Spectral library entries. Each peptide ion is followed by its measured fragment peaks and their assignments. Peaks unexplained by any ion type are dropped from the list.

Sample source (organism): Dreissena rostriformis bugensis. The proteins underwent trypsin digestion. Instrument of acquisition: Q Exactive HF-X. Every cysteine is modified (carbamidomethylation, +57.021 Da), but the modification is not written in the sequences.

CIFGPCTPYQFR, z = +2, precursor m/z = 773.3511
246.127:999 a2
120.081:458 Imm-F
1125.513:412 y9
1272.574:412 y10
274.122:390 b2
710.363:337 y5
1068.490:310 y8
175.119:261 y1
811.402:143 y6
133.043:141 a1
136.075:135 Imm-Y
534.748:86 y8²⁺
101.071:85 Imm-Q
971.449:81 y7
Match confidence: 0.99